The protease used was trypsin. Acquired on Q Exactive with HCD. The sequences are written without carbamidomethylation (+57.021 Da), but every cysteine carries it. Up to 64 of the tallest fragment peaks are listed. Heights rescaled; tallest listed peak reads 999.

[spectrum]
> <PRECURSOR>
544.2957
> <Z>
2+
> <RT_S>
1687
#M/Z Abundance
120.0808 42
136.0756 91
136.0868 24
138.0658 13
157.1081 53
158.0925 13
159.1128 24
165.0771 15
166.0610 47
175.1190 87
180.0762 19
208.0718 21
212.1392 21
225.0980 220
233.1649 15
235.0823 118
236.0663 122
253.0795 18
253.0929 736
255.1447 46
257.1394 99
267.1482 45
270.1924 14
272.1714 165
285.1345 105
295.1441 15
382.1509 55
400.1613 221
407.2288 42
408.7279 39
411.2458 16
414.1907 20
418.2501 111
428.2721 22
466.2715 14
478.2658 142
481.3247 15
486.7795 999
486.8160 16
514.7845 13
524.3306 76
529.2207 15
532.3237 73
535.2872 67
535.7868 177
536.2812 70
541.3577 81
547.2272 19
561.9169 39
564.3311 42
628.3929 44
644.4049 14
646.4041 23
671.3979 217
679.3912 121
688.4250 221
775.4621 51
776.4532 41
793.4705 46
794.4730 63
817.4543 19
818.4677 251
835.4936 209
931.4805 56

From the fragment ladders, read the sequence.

Converting the precursor at m/z 544.2957 (2+) to neutral mass gives 1086.577 Da.

y ions, from the C-terminus, starting at water plus a proton (19.018):
y1 175.1190: +156.1012 = R
y2 272.1714: +97.0524 = P
y3 428.2721: +156.1007 = R
y4 541.3577: +113.0856 = L/I
y5 688.4250: +147.0673 = F
y6 835.4936: +147.0686 = F
Mass difference, last y ion to MH+: 252.09 = tentatively D + H, order unknown

b series, N-terminal end first, starting from the mass of a proton (1.007):
b2 253.0929: +252.0856 = tentatively D + H, order unknown
b3 400.1613: +147.0684 = F
b4 547.2272: +147.0659 = F

Result: [gap 252.0856]FFLRPR, incomplete where a mass is shown. L = Leu or Ile.

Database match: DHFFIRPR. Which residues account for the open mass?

DH accounts for the 252.0856 gap (calc. 252.086).
Whole peptide: calculated 1086.572 Da, measured 1086.577.

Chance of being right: 0.99
Explained peaks: y7^2+ = 486.7795; b2 = 253.0929; y6-17 = 818.4677; y5 = 688.4250; b3 = 400.1613; a2 = 225.0980; y5-17 = 671.3979; y6 = 835.4936; y2 = 272.1714; y7-17^2+ = 478.2658; b2-18 = 235.0823; y6^2+ = 418.2501; internal-HF = 285.1345; internal-HF-28 = 257.1394; y1 = 175.1190; y4 = 541.3577; y4-17 = 524.3306; precursor-18^2+ = 535.2872; b3-18 = 382.1509; y1-18 = 157.1081; y2-17 = 255.1447; internal-FF-28 = 267.1482; internal-FFIR = 564.3311; immonium F = 120.0808; y3 = 428.2721; b4 = 547.2272; y3-17 = 411.2458; b4-18 = 529.2207; internal-FF = 295.1441; internal-IR = 270.1924; y1-17 = 158.0925